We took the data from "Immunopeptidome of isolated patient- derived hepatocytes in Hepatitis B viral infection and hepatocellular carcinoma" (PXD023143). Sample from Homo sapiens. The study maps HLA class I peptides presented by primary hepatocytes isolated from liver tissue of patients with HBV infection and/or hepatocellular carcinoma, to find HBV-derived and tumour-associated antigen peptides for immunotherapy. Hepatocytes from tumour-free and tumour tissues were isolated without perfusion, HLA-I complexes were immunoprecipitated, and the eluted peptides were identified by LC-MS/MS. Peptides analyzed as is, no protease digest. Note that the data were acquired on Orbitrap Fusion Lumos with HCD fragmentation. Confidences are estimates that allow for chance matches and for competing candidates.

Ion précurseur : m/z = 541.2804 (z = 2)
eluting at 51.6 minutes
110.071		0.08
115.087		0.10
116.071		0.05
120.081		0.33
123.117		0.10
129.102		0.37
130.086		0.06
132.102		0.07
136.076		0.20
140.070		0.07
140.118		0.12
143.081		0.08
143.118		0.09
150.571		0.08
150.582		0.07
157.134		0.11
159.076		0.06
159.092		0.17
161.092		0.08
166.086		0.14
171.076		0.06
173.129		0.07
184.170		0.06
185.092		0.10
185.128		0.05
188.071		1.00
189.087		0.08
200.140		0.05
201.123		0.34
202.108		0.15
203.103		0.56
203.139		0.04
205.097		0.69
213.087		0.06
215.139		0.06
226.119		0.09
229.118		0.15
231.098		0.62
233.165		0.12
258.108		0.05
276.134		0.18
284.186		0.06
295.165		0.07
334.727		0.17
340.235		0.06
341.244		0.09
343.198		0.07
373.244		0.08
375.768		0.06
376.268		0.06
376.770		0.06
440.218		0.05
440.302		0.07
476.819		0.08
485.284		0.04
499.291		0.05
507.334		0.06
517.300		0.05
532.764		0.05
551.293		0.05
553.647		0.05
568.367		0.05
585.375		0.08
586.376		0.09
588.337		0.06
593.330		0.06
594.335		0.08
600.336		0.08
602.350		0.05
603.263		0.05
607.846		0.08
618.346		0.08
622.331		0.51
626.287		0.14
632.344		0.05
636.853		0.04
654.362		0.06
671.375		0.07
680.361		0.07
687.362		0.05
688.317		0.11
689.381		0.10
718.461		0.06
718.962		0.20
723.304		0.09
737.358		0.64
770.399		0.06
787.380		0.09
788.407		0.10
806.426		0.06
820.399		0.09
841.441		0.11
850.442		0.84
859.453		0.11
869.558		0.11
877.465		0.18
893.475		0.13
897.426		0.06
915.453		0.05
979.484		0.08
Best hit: STSKITSTAW
Posterior probability: 99%
Modifications: none
Molecular formula: C47H76N12O17
Calculated monoisotopic mass: 1080.5451 Da
Error: +1.0 ppm
Matched intensity: 16%
Bond coverage: 5 of 9
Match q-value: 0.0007
Protein match: F-box/LRR-repeat protein 5 (FBXL5, Q9UKA1)
Protein positions: 422-431
Precursor neutral mass: 1080.546 Da
Fragment ions:
159.09: immonium W
161.09: a_2
171.08: b_2-H2O
189.09: b_2
205.10: y_1
258.11: b_3-H2O
276.13: y_2
499.29: b_5-H2O
517.30: b_5
532.76: p-NH3²⁺
600.34: b_6-H2O
618.35: b_6
687.36: b_7-H2O
806.43: b_8
859.45: b_9-H2O
877.47: b_9
893.48: y_8
Likely also present: TEIDARAGTF (2+, m/z 540.77): y_1 166.09, b_2 231.10, y_5 551.29, y_6 622.33, y_7 737.36, y_8 850.44, b_9 915.45, y_9 979.48